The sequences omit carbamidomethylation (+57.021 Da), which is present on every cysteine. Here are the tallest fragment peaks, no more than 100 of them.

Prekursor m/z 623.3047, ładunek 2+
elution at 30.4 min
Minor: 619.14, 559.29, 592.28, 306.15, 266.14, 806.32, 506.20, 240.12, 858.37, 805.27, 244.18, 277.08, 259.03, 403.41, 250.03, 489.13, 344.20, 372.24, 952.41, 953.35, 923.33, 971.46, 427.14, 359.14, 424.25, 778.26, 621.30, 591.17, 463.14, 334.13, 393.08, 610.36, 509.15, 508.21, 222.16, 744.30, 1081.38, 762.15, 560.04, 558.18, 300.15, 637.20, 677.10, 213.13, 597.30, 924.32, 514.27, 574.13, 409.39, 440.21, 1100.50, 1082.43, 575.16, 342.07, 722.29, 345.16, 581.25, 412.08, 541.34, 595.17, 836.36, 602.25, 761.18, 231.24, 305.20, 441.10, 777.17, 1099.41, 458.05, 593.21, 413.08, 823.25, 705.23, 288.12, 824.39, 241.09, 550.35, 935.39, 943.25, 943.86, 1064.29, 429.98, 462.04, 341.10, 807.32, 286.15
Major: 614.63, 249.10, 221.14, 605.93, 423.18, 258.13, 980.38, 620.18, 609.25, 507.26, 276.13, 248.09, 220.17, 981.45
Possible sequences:
#1 QHGSNIWFEK, 99%
Mods: none; Chemical formula: C57H80N16O16; Calculated mass: 1244.5938 Da; Matched intensity: 51%; Bonds covered: 8 of 9; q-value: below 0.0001; Protein: Isoleucine--tRNA ligase (ileS, Q45477); Neutral mass: 1244.595 Da; Order not fixed by the main ion series: E9-K10
Fragment ions: 614.63 p-H2O^2 | 249.10 b2-NH3 | 423.18 y3 | 258.13 y2-H2O | 980.38 y8 | 609.25 y4 | 276.13 y2 | 248.09 b2-H2O | 981.45 y8 iso1 | 559.29 y9^2 | 592.28 y4-NH3 | 306.15 b3-NH3 | 266.14 b2 | 806.32 b7-NH3 | 506.20 b5-H2O | 805.27 b7-H2O | 952.41 b8-H2O | 923.33 y7 | 424.25 y3 iso1 | 393.08 b4-NH3 | 610.36 y4 iso1 | 1081.38 b9-H2O | 637.20 b6 | 924.32 y7 iso1 | 1100.50 y9-NH3 | 722.29 y5 | 836.36 y6 | 593.21 y4-NH3 iso1 | 823.25 b7 | 807.32 b7-NH3 iso1

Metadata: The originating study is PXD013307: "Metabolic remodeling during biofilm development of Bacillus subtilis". The sample was obtained from Bacillus subtilis subsp. subtilis NCIB 3610 = ATCC 6051 = DSM 10. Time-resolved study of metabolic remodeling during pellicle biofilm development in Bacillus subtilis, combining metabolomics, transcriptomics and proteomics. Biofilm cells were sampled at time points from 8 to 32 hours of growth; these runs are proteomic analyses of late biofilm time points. Sample conditions: strain: NCIB 3610; material: pellicle biofilm cells; time: 28 h. Enzyme: trypsin. The fragments were produced by HCD. Fragment masses are of low resolution, good to about 0.5 m/z.